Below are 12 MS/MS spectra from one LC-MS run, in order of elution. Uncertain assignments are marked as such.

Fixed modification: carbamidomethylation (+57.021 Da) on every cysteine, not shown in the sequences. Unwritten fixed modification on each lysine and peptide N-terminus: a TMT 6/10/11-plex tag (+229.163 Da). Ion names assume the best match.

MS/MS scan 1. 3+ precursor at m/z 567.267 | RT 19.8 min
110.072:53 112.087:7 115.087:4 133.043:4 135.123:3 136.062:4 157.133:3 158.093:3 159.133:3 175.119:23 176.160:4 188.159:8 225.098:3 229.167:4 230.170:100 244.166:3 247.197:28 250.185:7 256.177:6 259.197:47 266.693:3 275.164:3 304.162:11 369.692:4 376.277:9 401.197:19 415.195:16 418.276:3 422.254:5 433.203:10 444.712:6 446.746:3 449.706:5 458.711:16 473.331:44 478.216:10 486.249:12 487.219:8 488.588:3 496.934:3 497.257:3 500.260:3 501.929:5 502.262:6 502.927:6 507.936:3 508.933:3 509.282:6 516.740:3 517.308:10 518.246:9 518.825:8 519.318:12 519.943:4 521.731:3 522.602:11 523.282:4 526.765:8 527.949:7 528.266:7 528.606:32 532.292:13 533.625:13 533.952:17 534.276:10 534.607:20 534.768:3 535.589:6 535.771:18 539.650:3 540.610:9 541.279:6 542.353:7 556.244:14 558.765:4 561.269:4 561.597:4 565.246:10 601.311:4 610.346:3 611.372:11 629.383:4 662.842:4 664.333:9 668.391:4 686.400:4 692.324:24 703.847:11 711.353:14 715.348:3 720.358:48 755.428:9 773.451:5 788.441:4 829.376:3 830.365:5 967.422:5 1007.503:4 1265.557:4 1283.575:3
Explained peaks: 376.28 is y1 +K, 473.33 is y2 +P, 532.29 is b3 +SSQ, 692.32 is b4 +C, 829.38 is b5 +H, 415.20 is b5 2+, 458.71 is b6 2+ +S, 487.22 is b7 2+ +G, 542.35 is y3-H3PO4, 629.38 is y4-H3PO4, 686.40 is y5-H3PO4, 535.77 is y8-H3PO4 2+, 449.71 is b6-H2O 2+, 478.22 is b7-H2O 2+, 521.73 is b8-H2O 2+, 565.25 is b9-H3PO4 2+, 664.33 is a4, 534.61 is prec-H3PO4 3+, 561.27 is prec-H2O 3+, 561.60 is prec-NH3 3+, 110.07 is imm H, 133.04 is imm C(cam), 230.17 is whole tag
Matches:
1. SSQCHSGSS[+79.9663]PK, moderate
2. SSQCHSGS[+79.9663]SPK, very low
3. SSQCHS[+79.9663]GSSPK, very low
Protein match: NF-kappa-B-repressing factor (Nkrf, Q8BY02)
Protein positions: 421-431
Neutral mass: 1698.779 Da

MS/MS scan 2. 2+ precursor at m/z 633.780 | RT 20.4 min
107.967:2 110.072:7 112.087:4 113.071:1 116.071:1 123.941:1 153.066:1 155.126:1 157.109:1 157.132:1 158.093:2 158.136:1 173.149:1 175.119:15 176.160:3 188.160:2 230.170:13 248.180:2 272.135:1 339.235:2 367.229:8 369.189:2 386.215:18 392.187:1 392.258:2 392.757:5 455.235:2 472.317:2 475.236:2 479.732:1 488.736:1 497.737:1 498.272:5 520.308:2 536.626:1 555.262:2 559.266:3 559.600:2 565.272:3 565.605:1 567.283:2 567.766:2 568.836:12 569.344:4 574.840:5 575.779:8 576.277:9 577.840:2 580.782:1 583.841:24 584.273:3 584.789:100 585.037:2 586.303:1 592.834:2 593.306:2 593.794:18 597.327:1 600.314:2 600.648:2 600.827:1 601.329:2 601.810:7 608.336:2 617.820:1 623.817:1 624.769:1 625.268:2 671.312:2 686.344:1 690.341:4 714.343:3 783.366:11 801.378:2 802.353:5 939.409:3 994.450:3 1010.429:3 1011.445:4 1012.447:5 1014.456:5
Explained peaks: 175.12 is y1 +R, 386.22 is y3 +PN, 367.23 is b1 +H, 498.27 is b2 +M, 714.34 is b4 +SE, 157.11 is y1-H2O, 158.09 is y1-NH3, 272.14 is y2-NH3, 369.19 is y3-NH3, 455.24 is y4-H3PO4, 584.27 is y5-H3PO4, 671.31 is y6-H3PO4, 802.35 is y7-H3PO4, 783.37 is b5-H3PO4, 392.19 is b5-H3PO4 2+, 497.74 is b7-H3PO4 2+, 339.24 is a1, 584.79 is prec-H3PO4 2+, 624.77 is prec-H2O 2+, 625.27 is prec-NH3 2+, 110.07 is imm H, 112.09 is imm R-NH3, 230.17 is whole tag
Matches:
1. HMSES[+79.9663]PNR, very high
Formula: C45[13C]4H81N15[15N]O19PS
Protein match: Peptidyl-prolyl cis-trans isomerase G (Ppig, A2AR02)
Protein positions: 409-416
Neutral mass: 1265.545 Da
Residues whose order the peaks leave open: S3-E4, P6-N7

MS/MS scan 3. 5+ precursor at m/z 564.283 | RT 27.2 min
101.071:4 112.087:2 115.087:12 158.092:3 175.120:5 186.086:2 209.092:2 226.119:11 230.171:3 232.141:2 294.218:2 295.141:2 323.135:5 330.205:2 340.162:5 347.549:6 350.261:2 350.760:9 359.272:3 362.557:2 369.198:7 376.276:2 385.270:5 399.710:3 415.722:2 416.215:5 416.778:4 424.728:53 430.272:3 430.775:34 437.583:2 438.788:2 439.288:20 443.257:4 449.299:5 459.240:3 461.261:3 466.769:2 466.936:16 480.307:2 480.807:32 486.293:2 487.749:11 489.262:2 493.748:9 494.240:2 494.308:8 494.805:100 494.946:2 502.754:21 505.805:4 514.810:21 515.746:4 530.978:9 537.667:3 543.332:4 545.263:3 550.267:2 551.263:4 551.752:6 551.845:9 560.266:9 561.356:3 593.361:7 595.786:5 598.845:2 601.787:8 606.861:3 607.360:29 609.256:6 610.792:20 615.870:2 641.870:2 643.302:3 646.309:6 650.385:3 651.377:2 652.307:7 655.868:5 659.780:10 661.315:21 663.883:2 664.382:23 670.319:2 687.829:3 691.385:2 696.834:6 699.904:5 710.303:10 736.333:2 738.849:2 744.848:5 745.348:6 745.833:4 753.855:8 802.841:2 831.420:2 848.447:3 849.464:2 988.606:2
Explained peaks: 175.12 is y1 +R, 232.14 is y2 +G, 369.20 is y3 +H, 848.45 is y7, 424.73 is y7 2+, 609.26 is y10 2+ +DSS[+79.9663], 659.78 is y11 2+ +T, 710.30 is y12 2+ +T, 802.84 is y14 2+ +NA, 294.22 is b1 2+ +K, 350.76 is b2 2+ +L, 430.78 is b3 2+ +C, 988.61 is b4 +Q, 494.81 is b4 2+, 543.33 is b5 2+ +P, 607.36 is b6 2+ +Q, 664.38 is b7 2+ +N, 699.90 is b8 2+ +A, 158.09 is y1-NH3, 831.42 is y7-NH3, 415.72 is y7-H2O 2+, 416.22 is y7-NH3 2+, 459.24 is y8-H3PO4 2+, 502.75 is y9-H3PO4 2+, 560.27 is y10-H3PO4 2+, 610.79 is y11-H3PO4 2+, 661.32 is y12-H3PO4 2+, 696.83 is y13-H3PO4 2+, 753.86 is y14-H3PO4 2+, 486.29 is b4-NH3 2+, 598.85 is b6-NH3 2+, 655.87 is b7-NH3 2+, 691.39 is b8-NH3 2+, 849.46 is b11-H2O 2+, 186.09 is NA internal, 226.12 is QP internal, 340.16 is PQN internal, 101.07 is imm Q, 112.09 is imm R-NH3, 230.17 is whole tag
Matches:
1. KLCQPQNATTDSS[+79.9663]PPREHGR, high
Formula: C108[13C]8H192N35[15N]2O40PS
Protein match: RNA polymerase II elongation factor ELL (Ell, O08856)
Protein positions: 288-307
Neutral mass: 2816.379 Da
Residues whose order the peaks leave open: D11-S13, P14-E17

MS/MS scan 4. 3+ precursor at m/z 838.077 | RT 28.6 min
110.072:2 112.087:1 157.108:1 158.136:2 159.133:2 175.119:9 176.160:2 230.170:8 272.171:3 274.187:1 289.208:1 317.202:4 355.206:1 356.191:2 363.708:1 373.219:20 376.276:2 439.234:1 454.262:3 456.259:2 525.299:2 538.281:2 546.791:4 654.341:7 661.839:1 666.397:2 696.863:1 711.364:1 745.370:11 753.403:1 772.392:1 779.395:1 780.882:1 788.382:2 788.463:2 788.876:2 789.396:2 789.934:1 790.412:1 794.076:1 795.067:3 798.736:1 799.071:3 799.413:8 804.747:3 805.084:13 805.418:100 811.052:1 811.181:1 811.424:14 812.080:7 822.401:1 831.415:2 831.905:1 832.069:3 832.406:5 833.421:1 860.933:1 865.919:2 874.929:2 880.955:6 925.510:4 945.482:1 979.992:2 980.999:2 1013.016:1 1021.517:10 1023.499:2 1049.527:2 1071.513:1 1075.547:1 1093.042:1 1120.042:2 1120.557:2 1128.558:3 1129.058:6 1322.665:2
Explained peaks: 175.12 is y1 +R, 373.22 is y3 +PT, 788.88 is y14 2+, 317.20 is b1 +S, 454.26 is b2 +H, 525.30 is b3 +A, 654.34 is b4 +E, 711.36 is b5 +G, 546.79 is b8 2+ +PQR, 745.37 is b12 2+, 831.42 is b14 2+ +AT, 874.93 is b15 2+ +S, 979.99 is b17 2+ +PL, 157.11 is y1-H2O, 355.21 is y3-H2O, 456.26 is y4-H3PO4, 666.40 is y6-H3PO4, 925.51 is y9-H3PO4, 1322.67 is y13-H3PO4, 661.84 is y13-H3PO4 2+, 880.96 is y17-H3PO4 2+, 945.48 is y18-H3PO4 2+, 981.00 is y19-H3PO4 2+, 1049.53 is y20-H3PO4 2+, 790.41 is b6-H2O, 1075.55 is b8-NH3, 538.28 is b8-NH3 2+, 822.40 is b14-H2O 2+, 865.92 is b15-H2O 2+, 1021.52 is b18-H3PO4 2+, 1120.56 is b20-H3PO4 2+, 289.21 is a1, 805.42 is prec-H3PO4 3+, 832.07 is prec-H2O 3+, 832.41 is prec-NH3 3+, 110.07 is imm H, 112.09 is imm R-NH3, 230.17 is whole tag
Matches:
1. SHAEGPQRPGQDATSPLT[+79.9663]PTR, high
Formula: C99[13C]4H168N32[15N]O38P
Protein match: Crystallin beta-gamma domain containing 1 (Crybg1, A0A0G2JG52)
Protein positions: 1012-1032
Neutral mass: 2511.209 Da
Residues whose order the peaks leave open: P6-Q7, P9-D12, A13-T14, P16-L17, P19-T20

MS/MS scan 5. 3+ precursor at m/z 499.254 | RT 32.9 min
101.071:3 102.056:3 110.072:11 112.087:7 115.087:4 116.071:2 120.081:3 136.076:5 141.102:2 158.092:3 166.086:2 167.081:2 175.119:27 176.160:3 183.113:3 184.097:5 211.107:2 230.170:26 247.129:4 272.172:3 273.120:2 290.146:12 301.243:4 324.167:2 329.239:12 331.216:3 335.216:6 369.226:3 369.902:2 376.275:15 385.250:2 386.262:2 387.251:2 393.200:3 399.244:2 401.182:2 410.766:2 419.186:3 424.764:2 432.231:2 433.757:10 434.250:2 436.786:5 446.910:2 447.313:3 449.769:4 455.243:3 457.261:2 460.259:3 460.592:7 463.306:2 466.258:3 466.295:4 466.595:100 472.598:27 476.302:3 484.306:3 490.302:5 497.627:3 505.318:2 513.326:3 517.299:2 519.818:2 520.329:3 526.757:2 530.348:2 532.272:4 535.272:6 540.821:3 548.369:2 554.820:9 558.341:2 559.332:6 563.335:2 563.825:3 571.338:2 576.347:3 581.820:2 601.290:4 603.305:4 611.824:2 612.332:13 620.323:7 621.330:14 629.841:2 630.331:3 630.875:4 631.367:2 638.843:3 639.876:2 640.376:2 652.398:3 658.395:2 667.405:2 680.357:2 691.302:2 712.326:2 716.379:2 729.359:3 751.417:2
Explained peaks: 175.12 is y1 +R, 290.15 is y2 +D, 419.19 is y3 +E, 532.27 is y4 +L, 329.24 is b1 +V, 513.33 is b3 +PS, 335.22 is b4 2+ +R, 399.24 is b5 2+ +Q, 158.09 is y1-NH3, 273.12 is y2-NH3, 401.18 is y3-H2O, 601.29 is y5-H3PO4, 729.36 is y6-H3PO4, 535.27 is y9-H3PO4 2+, 652.40 is b4-NH3, 433.76 is b6-H3PO4 2+, 490.30 is b7-H3PO4 2+, 554.82 is b8-H3PO4 2+, 612.33 is b9-H3PO4 2+, 301.24 is a1, 466.60 is prec-H3PO4 3+, 101.07 is imm Q, 102.06 is imm E, 112.09 is imm R-NH3, 230.17 is whole tag
Matches:
1. VPSRQS[+79.9663]LEDR, very high
Formula: C56[13C]4H104N18[15N]O23P
Protein match: Tight junction protein ZO-3 (Tjp3, Q9QXY1)
Protein positions: 354-363
Neutral mass: 1494.740 Da
Residues whose order the peaks leave open: P2-S3

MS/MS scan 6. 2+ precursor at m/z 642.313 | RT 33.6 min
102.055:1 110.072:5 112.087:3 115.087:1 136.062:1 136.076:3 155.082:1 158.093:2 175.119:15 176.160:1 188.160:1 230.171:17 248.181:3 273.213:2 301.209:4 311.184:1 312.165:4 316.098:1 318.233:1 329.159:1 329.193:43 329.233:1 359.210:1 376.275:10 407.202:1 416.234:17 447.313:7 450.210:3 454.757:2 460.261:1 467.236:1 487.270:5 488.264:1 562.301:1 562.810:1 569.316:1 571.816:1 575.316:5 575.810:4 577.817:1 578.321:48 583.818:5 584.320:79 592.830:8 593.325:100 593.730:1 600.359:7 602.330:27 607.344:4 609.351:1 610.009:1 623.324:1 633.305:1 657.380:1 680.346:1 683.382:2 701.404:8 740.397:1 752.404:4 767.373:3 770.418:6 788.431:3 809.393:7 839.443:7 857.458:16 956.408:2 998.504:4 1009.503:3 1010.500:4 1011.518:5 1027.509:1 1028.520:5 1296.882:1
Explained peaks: 175.12 is y1 +R, 329.19 is y3 +PG, 301.21 is b1 +A, 416.23 is b2 +D, 487.27 is b3 +A, 600.36 is b4 +L, 701.40 is b5 +T, 788.43 is b6 +S, 158.09 is y1-NH3, 311.18 is y3-H2O, 312.17 is y3-NH3, 683.38 is b5-H2O, 770.42 is b6-H2O, 857.46 is b7-H3PO4, 1011.52 is b9-H3PO4, 273.21 is a1, 593.33 is prec-H3PO4 2+, 633.31 is prec-H2O 2+, 155.08 is PG internal, 112.09 is imm R-NH3, 230.17 is whole tag
Matches:
1. ADALTSS[+79.9663]PGR, very high
Formula: C47[13C]4H88N14[15N]O21P
Protein match: DNA replication licensing factor MCM2 (Mcm2, P97310)
Protein positions: 35-44
Neutral mass: 1282.611 Da
Residues whose order the peaks leave open: P8-G9

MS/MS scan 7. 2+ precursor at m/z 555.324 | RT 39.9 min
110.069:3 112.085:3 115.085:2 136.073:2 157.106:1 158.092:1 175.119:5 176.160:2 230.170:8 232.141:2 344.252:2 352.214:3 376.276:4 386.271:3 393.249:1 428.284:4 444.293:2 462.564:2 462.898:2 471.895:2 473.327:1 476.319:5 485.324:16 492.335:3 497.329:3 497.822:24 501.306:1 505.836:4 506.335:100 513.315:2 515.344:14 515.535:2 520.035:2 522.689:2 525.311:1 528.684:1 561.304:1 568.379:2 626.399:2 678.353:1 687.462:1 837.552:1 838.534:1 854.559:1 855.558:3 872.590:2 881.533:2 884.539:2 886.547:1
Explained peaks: 175.12 is y1 +R, 232.14 is y2 +G, 444.29 is y4 +VL, 386.27 is b1 +R, 158.09 is y1-NH3, 513.32 is y5-H3PO4, 626.40 is y6-H3PO4, 568.38 is b3-H3PO4, 837.55 is b6-H3PO4, 506.34 is prec-H3PO4 2+, 230.17 is whole tag
Matches:
1. RLS[+79.9663]VLGR, high
2. RLS[+79.9663]VIGR, very low
Formula: C42[13C]4H86N14[15N]O14P
Neutral mass: 1108.633 Da
Residues whose order the peaks leave open: L2-S3, V4-L5

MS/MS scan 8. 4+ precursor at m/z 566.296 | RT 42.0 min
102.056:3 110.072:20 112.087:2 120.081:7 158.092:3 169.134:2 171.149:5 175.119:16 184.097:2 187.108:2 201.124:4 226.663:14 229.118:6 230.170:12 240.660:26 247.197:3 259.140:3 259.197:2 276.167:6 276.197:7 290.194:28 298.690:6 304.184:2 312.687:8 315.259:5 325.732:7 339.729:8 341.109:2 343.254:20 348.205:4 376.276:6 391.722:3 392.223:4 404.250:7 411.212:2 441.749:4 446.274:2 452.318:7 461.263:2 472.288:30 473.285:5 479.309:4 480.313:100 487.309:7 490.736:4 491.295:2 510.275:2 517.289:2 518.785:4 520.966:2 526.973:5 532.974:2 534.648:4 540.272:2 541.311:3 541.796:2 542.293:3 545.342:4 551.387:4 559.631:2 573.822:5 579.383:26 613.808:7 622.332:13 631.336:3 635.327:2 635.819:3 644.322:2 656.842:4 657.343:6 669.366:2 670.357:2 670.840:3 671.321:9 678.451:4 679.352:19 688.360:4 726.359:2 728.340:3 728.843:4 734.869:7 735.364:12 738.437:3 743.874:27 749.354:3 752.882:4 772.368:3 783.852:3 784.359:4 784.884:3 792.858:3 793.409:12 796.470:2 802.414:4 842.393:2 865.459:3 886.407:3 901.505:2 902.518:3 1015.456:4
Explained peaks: 175.12 is y1 +R, 276.17 is y2 +T, 472.29 is y4 +PV, 490.74 is y8 2+, 540.27 is y9 2+ +V, 613.81 is y10 2+ +F, 671.32 is y11 2+ +D, 728.34 is y12 2+ +N, 792.86 is y13 2+ +E, 842.39 is y14 2+ +V, 343.25 is b1 +L, 480.31 is b2 +H, 240.66 is b2 2+, 579.38 is b3 +V, 290.19 is b3 2+, 678.45 is b4 +V, 339.73 is b4 2+, 404.25 is b5 2+ +E, 518.79 is b7 2+ +ND, 158.09 is y1-NH3, 259.14 is y2-NH3, 541.31 is y5-H3PO4, 669.37 is y6-H3PO4, 441.75 is y8-H3PO4 2+, 622.33 is y11-H3PO4 2+, 679.35 is y12-H3PO4 2+, 743.87 is y13-H3PO4 2+, 783.85 is y13-H2O 2+, 793.41 is y14-H3PO4 2+, 510.28 is b7-NH3 2+, 315.26 is a1, 452.32 is a2, 551.39 is a3, 541.80 is prec-H3PO4 4+, 201.12 is VT internal, 229.12 is VE internal, 102.06 is imm E, 110.07 is imm H, 112.09 is imm R-NH3, 120.08 is imm F, 230.17 is whole tag, 728.84 is y12 2+ M+1, 784.36 is y13-H2O 2+ M+1
Matches:
1. LHVVENDFVGRQS[+79.9663]PVTR, very high
Formula: C93[13C]4H158N28[15N]O31P
Protein match: Plakophilin-2 (Pkp2, Q9CQ73)
Protein positions: 90-106
Neutral mass: 2261.155 Da
Residues whose order the peaks leave open: G10-S13, P14-V15

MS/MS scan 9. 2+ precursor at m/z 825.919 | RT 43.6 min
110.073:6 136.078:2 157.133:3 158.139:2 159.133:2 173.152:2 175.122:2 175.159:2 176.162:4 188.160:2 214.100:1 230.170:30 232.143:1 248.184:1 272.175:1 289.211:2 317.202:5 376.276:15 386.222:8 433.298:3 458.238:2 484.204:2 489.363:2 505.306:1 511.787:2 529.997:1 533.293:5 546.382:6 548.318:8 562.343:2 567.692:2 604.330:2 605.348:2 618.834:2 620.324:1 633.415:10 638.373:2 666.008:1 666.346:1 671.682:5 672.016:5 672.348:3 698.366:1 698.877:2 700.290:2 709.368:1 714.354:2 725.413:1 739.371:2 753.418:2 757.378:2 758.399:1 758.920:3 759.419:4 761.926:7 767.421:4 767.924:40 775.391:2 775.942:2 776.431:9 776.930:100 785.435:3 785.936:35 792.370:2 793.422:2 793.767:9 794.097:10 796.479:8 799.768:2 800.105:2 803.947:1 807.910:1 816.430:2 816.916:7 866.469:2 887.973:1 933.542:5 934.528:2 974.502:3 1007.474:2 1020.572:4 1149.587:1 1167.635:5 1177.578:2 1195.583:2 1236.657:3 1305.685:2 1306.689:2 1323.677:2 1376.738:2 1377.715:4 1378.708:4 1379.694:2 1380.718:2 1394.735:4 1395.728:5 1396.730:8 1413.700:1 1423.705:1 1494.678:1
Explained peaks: 376.28 is y1 +K, 489.36 is y2 +L, 546.38 is y3 +G, 633.42 is y4 +S, 796.48 is y5 +Y, 933.54 is y6 +H, 1020.57 is y7 +S, 1167.64 is y8 +F, 317.20 is b1 +S, 484.20 is b2 +S[+79.9663], 1236.66 is y9-H3PO4, 618.83 is y9-H3PO4 2+, 386.22 is b2-H3PO4, 533.29 is b3-H3PO4, 620.32 is b4-H3PO4, 700.29 is b4-H2O, 757.38 is b5-H3PO4, 1007.47 is b7-H3PO4, 1177.58 is b9-H3PO4, 289.21 is a1, 776.93 is prec-H3PO4 2+, 816.92 is prec-H2O 2+, 110.07 is imm H, 136.08 is imm Y, 230.17 is whole tag
Matches:
1. SS[+79.9663]FSHYSGLK, very high
Formula: C66[13C]8H114N15[15N]2O23P
Protein match: SERPINE1 mRNA-binding protein 1 (Serbp1, Q9CY58)
Protein positions: 202-211
Neutral mass: 1649.823 Da
Residues whose order the peaks leave open: none

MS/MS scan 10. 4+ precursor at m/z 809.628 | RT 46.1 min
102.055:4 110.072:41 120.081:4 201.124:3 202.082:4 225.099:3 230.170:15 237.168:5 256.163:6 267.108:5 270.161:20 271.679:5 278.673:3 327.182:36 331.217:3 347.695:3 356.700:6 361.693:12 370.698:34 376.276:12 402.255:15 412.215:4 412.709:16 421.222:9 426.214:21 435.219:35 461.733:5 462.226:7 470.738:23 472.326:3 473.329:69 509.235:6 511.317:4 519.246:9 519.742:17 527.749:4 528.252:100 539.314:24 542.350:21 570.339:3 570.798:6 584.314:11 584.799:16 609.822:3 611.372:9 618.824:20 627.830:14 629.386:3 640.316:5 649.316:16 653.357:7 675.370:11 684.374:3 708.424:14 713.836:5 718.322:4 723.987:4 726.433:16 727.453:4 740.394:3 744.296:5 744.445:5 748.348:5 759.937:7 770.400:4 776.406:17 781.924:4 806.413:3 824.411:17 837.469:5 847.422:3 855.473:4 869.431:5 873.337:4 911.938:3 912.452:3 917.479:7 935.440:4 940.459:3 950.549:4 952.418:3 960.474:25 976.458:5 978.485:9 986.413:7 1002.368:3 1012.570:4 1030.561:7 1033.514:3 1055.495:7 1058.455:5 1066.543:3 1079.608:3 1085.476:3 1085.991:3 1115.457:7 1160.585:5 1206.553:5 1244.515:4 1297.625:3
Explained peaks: 376.28 is y1 +K, 473.33 is y2 +P, 237.17 is y2 2+, 824.41 is y5 +PSS[+79.9663], 412.71 is y5 2+, 1066.54 is y7 +LE, 331.22 is b1 +T, 402.26 is b2 +A, 539.31 is b3 +H, 270.16 is b3 2+, 653.36 is b4 +N, 327.18 is b4 2+, 740.39 is b5 +S, 370.70 is b5 2+, 869.43 is b6 +E, 435.22 is b6 2+, 470.74 is b7 2+ +A, 1055.50 is b8 +D, 528.25 is b8 2+, 584.80 is b9 2+ +L, 1297.63 is b10 +E, 649.32 is b10 2+, 713.84 is b11 2+ +E, 1085.48 is b17 2+, 723.99 is b17 3+, 1206.55 is b19 2+ +LE, 542.35 is y3-H3PO4, 271.68 is y3-H3PO4 2+, 629.39 is y4-H3PO4, 726.43 is y5-H3PO4, 855.47 is y6-H3PO4, 935.44 is y6-H2O, 361.69 is b5-H2O 2+, 426.21 is b6-H2O 2+, 461.73 is b7-H2O 2+, 462.23 is b7-NH3 2+, 519.25 is b8-H2O 2+, 519.74 is b8-NH3 2+, 748.35 is b12-H2O 2+, 511.32 is a3, 202.08 is NS internal, 267.11 is EH internal, 509.24 is EHEL internal, 102.06 is imm E, 110.07 is imm H, 120.08 is imm F, 230.17 is whole tag
Matches:
1. TAHNSEADLEESFNEHELEPSS[+79.9663]PK, very high
Formula: C129[13C]8H210N33[15N]2O53P
Protein match: PHD finger protein 6 (Phf6, Q9D4J7)
Protein positions: 134-157
Neutral mass: 3234.483 Da
Residues whose order the peaks leave open: S12-E17, L18-E19, P20-S22

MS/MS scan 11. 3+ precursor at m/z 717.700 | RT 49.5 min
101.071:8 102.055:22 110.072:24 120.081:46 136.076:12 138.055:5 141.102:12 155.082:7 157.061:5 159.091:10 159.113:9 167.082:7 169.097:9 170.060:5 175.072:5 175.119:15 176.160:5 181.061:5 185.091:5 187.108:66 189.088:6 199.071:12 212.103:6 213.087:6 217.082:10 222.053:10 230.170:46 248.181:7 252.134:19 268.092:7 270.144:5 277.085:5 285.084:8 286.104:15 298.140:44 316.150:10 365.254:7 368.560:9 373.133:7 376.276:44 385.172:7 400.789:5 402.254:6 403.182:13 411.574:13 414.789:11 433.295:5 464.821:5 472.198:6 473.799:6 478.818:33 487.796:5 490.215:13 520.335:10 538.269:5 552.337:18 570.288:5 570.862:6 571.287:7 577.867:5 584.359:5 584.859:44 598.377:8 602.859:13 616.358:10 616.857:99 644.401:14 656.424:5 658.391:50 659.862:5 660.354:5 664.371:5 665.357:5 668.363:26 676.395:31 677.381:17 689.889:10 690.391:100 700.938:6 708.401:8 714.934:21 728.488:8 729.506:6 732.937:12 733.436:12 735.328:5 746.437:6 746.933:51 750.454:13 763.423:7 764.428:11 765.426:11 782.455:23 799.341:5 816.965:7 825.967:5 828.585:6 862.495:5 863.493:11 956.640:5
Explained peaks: 285.08 is y2 +S[+79.9663]V, 729.51 is b3 +KAA, 365.25 is b3 2+, 414.79 is b4 2+ +V, 478.82 is b5 2+ +Q, 552.34 is b6 2+ +M[+15.9949], 616.86 is b7 2+ +E, 690.39 is b8 2+ +F, 746.93 is b9 2+ +L, 782.46 is b10 2+ +A, 825.97 is b11 2+ +S, 187.11 is y2-H3PO4, 316.15 is y3-H3PO4, 403.18 is y4-H3PO4, 490.22 is y5-H3PO4, 816.97 is b11-H2O 2+, 101.07 is imm Q, 102.06 is imm E, 120.08 is imm F, 230.17 is whole tag
Matches:
1. KAAVQM[+15.9949]EFLASSES[+79.9663]V, high
Formula: C85[13C]8H154N19[15N]2O32PS
Protein match: Solute carrier family 2, facilitated glucose transporter member 2 (Slc2a2, P14246)
Protein positions: 509-523
Neutral mass: 2150.078 Da
Residues whose order the peaks leave open: K1-A3, S12-E13, S14-V15

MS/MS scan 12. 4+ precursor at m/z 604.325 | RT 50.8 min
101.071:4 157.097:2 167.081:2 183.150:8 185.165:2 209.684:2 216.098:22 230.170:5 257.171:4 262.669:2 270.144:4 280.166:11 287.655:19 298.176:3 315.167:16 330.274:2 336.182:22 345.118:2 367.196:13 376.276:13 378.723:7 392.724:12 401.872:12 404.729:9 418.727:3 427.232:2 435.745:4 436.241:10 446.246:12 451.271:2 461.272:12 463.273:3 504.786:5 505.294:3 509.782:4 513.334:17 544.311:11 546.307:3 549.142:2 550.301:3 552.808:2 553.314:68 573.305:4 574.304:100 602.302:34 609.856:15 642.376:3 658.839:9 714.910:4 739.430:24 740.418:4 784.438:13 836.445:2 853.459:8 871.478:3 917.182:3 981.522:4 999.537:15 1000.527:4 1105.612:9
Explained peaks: 376.28 is y1 +K, 513.33 is y2 +H, 257.17 is y2 2+, 642.38 is y3 +E, 739.43 is y4 +P, 602.30 is y8 2+, 401.87 is y8 3+, 658.84 is y9 2+ +L, 446.25 is b2 +SE, 574.30 is b3 +Q, 784.44 is b5 +PL, 871.48 is b6 +S, 999.54 is b7 +Q, 404.73 is y5-H3PO4 2+, 461.27 is y6-H3PO4 2+, 504.79 is y7-H3PO4 2+, 1105.61 is y8-H3PO4, 553.31 is y8-H3PO4 2+, 609.86 is y9-H3PO4 2+, 853.46 is b6-H2O, 981.52 is b7-H2O, 546.31 is a3, 216.10 is SQ internal, 280.17 is PLS-H2O internal, 298.18 is PLS internal, 315.17 is SQV internal, 101.07 is imm Q, 230.17 is whole tag
Matches:
1. SEQPLSQVLPSLS[+79.9663]PEHK, very high
Formula: C98[13C]8H175N24[15N]2O35P
Protein match: Serine/arginine repetitive matrix protein 2 (Srrm2, Q8BTI8)
Protein positions: 1204-1220
Neutral mass: 2413.271 Da
Residues whose order the peaks leave open: S1-E2, P4-L5, P10-S13

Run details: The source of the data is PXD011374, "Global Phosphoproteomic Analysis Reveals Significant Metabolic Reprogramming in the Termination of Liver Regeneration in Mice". Species of origin: Mus musculus. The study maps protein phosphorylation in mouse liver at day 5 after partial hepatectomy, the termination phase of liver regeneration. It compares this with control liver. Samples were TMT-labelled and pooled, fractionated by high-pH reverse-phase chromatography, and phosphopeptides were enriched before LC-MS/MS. Sample details: material: liver; extract: phosphopeptides (IMAC enrichment). The protease used was trypsin. MS/MS on Q Exactive Plus, fragmentation by HCD.